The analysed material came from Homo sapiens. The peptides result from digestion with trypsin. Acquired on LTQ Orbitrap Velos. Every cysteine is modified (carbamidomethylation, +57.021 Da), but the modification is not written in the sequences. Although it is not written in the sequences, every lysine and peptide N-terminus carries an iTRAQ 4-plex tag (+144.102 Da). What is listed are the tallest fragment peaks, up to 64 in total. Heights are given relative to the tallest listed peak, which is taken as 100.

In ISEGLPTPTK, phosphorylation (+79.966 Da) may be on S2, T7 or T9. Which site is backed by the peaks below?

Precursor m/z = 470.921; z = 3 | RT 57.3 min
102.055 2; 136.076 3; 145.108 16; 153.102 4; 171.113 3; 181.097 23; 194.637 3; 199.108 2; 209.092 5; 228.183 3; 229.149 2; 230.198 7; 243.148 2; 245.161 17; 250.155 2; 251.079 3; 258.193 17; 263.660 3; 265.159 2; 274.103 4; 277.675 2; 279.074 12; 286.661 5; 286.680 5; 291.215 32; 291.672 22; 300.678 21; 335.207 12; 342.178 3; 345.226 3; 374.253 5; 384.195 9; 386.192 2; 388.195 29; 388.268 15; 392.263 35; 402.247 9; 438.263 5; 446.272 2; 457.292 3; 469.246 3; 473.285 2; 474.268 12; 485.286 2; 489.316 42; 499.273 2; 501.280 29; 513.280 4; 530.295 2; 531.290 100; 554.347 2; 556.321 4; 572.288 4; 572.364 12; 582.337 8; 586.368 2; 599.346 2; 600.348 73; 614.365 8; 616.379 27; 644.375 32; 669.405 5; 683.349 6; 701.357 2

Judged by y3++ at 245.161, y2 at 392.263 and y3 at 489.316, the fit is to T7 and not to T9. With the modification on T7 there is a fit to b3 at 474.268, b4 at 531.290 and b5 at 644.375; with it on S2 there is not. So it is T7: ISEGLPT[Phospho]PTK.

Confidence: 0.99
Peak labels: {"immonium E": 102.055, "cleaved tag": 145.108, "internal GL": 171.113, "internal PT-H2O": 181.097, "internal PT": 199.108, "a1": 230.198, "y3++": 245.161, "internal PT[Phospho]-CO": 251.079, "b1": 258.193, "internal SEG": 274.103, "internal PT[Phospho]": 279.074, "y4-H3PO4++": 286.680, "y1": 291.215, "y5-H3PO4++": 335.207, "b2": 345.226, "y2-H2O": 374.253, "y5++": 384.195, "y2": 392.263, "parent-H3PO4+++": 438.263, "a3": 446.272, "y7++": 469.246, "b3": 474.268, "y3": 489.316, "b4-H2O": 513.280, "b4": 531.290, "a5": 616.379, "b5": 644.375, "y5-H3PO4": 669.405}